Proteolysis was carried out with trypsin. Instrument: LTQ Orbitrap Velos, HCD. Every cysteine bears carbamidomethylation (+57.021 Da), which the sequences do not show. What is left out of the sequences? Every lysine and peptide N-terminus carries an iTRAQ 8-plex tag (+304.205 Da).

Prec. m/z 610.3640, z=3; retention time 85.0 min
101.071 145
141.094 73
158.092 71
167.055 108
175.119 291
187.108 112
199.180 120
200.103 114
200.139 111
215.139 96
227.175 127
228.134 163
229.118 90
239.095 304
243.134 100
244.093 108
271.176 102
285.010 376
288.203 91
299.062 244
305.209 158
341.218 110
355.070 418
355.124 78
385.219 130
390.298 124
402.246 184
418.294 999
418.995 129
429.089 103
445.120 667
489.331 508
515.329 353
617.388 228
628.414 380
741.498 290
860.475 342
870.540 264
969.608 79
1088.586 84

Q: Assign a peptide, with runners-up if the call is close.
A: LAQQDVEILLNLR
ID confidence: 0.99

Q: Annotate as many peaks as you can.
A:
101.071: imm Q
158.092: y1-NH3
175.119: y1
199.180: internal-IL-CO
200.103: internal-AQ
200.139: internal-LN-CO
215.139: internal-EI-CO
227.175: internal-IL
228.134: internal-LN
229.118: internal-VE
243.134: internal-EI
244.093: internal-QD
271.176: y2-NH3
288.203: y2
305.209: intact tag
341.218: internal-LLN
385.219: y3-NH3
390.298: a1
402.246: y3
418.294: b1
489.331: b2
515.329: y4
617.388: b3
628.414: y5
741.498: y6
860.475: b5
870.540: y7
969.608: y8
1088.586: b7